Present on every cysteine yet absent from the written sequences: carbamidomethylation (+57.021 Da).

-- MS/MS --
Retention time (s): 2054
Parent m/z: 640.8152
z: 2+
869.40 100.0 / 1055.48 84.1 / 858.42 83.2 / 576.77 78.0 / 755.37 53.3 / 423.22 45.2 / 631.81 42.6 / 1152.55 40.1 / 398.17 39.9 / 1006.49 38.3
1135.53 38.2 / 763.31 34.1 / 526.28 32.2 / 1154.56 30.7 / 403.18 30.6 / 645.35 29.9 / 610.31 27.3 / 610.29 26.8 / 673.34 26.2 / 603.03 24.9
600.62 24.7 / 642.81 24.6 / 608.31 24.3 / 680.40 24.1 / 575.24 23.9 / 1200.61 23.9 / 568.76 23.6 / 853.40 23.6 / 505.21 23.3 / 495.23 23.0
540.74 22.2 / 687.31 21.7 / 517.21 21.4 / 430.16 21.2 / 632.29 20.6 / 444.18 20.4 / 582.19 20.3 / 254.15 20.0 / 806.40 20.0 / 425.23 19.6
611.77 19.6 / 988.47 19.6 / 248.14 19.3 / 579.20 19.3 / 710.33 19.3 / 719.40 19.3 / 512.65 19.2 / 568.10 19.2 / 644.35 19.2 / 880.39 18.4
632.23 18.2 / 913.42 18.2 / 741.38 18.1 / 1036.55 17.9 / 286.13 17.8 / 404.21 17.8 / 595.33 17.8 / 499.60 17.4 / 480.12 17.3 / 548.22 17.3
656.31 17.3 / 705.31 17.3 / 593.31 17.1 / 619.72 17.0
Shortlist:
1. KPWNFGQFEK (0.99)
PTMs: none; Formula: C62H85N15O15; Monoisotopic mass: 1279.6350 Da; Matched intensity: 41%; Backbone bonds with an ion: 6 of 9; Observed mass: 1279.616 Da; Peptide ends: one end was not made by the enzyme; Residues the ladder does not order: G6-Q7, F8-K10
Labelled peaks: y7 at 869.40 | y8 at 1055.48 | b7 at 858.42 | y9²⁺ at 576.77 | y6 at 755.37 | y3 at 423.22 | p-H2O²⁺ at 631.81 | y9 at 1152.55 | y9-NH3 at 1135.53 | b4 at 526.28 | a5 at 645.35 | b5 at 673.34 | y5 at 608.31 | int WNFG at 505.21 | b8-NH3 at 988.47 | b5-NH3 at 656.31

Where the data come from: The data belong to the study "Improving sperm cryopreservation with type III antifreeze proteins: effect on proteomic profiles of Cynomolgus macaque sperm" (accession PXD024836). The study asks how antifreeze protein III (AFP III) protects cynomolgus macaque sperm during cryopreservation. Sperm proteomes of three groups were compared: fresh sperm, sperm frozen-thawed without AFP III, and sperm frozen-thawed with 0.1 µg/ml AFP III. Recorded for this sample: organism: Macaca fascicularis; material: sperm. Proteolytic enzyme: trypsin. Which instrument? timsTOF Pro.